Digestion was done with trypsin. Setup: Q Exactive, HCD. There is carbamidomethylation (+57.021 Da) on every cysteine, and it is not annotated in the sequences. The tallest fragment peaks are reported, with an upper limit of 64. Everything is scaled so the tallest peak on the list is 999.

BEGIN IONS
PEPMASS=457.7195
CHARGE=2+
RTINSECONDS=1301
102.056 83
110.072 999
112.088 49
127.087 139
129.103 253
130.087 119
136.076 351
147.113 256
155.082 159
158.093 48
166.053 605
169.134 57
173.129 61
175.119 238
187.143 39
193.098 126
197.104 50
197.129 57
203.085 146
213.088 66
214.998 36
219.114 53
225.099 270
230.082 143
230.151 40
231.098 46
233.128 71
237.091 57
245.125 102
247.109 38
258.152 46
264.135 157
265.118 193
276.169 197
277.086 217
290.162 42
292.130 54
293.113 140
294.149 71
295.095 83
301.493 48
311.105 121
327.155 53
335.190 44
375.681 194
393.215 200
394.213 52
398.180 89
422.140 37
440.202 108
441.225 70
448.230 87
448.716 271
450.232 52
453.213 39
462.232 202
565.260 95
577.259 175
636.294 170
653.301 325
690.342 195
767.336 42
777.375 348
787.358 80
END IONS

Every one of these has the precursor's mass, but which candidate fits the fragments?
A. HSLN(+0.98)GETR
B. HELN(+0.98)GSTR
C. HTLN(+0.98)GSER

Option: A; peptide: HSLN(+0.98)GETR.

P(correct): 0.99
Fragment annotation: {"102.056": "immonium E", "110.072": "immonium H", "112.088": "immonium R-NH3", "158.093": "y1-NH3", "175.119": "y1", "197.104": "a2", "225.099": "b2", "247.109": "b5-NH3 2+", "276.169": "y2", "448.716": "precursor-H2O 2+", "453.213": "b4", "462.232": "y4", "577.259": "y5", "690.342": "y6", "777.375": "y7"}